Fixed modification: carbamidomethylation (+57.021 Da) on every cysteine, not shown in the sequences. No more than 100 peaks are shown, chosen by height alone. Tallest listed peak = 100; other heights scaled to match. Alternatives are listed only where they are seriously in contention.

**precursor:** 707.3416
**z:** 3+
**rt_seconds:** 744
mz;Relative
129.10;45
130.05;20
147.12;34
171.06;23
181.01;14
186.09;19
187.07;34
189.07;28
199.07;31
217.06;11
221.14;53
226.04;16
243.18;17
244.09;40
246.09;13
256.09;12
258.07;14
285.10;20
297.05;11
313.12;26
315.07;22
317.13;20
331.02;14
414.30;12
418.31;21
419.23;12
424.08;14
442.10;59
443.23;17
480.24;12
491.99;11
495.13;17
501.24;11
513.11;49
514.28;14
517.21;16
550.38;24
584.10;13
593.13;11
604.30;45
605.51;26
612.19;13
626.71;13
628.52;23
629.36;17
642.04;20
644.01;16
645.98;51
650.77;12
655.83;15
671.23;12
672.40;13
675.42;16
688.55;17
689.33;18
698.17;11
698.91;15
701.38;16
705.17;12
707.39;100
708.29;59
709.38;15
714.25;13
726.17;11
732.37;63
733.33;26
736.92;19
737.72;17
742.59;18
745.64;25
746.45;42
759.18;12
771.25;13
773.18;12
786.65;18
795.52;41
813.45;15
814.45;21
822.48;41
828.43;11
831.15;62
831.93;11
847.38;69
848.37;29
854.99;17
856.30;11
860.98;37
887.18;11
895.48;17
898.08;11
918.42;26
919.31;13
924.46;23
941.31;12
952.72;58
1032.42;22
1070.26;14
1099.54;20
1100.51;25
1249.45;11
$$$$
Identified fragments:
mz,ion
147.12,y1
189.07,a2
217.06,b2
246.09,y2
317.13,y3
331.02,b4
418.31,y4
442.10,b5-H2O
443.23,b5-H2O M+1
480.24,b10++
513.11,b6-H2O
514.28,b6-H2O M+1
517.21,y5 or y11++
604.30,y6
612.19,b7-H2O
675.42,y7
689.33,y14++
701.38,precursor-H2O+++
732.37,y8
733.33,y8 M+1
745.64,y15++
795.52,y16++
831.15,y17++
847.38,y9
848.37,y9 M+1
895.48,y18++
918.42,y10
919.31,y10 M+1
952.72,y20++
1032.42,y11
Leading candidate: ESGGEAVNKSENADGASVTAVK
Reliability: very high
Next best: -
Modifications: none
Formula: C85H142N26O37
Theoretical neutral mass: 2119.0029 Da
Error: +0.0 ppm
Backbone bonds with an ion: 17 of 21
Protein: Myb protein (Myb, P04197)
Location: 279-300
Neutral mass: 2119.003 Da
Order not shown by the fragments: E1-S2, K9-S10, S17-V18

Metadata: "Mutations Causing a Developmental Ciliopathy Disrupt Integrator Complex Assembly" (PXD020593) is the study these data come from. Species listed for the study: Drosophila melanogaster and Homo sapiens. The protease here was trypsin. The experiment used Orbitrap Fusion as its mass spectrometer. MS2 resolution: low (0.5 m/z tolerance).